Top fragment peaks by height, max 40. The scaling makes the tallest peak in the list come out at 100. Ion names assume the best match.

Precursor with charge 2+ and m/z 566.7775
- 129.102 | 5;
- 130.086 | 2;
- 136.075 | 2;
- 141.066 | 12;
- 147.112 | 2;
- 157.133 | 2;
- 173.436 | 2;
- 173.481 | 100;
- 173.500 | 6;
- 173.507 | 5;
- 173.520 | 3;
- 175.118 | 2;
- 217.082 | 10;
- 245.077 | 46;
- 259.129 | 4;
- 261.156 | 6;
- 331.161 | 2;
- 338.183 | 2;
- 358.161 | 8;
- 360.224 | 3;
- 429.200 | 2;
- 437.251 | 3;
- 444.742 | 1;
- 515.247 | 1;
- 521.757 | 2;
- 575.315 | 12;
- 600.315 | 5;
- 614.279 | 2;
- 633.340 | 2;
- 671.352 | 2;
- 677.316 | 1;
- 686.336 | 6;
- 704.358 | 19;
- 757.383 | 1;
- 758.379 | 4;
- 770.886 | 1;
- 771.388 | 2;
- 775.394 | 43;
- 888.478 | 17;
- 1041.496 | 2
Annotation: y1 +K = 147.112, y3 +GG = 261.156, b6 = 757.383, y1-H2O = 129.102, y1-NH3 = 130.086
Candidate peptides:
  AELQK[Carboxymethyl]EDGGK - speculative
Neutral mass: 1131.540 Da

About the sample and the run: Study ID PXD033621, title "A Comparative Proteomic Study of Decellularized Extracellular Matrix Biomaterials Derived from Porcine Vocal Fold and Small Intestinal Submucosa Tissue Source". The sample is from Sus scrofa. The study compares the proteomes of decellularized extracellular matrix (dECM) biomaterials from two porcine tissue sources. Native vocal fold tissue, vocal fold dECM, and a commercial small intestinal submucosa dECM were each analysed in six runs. Sample conditions: material: vocal fold; treatment: native (not decellularized). The digesting enzyme was trypsin. Instrument | Orbitrap Fusion.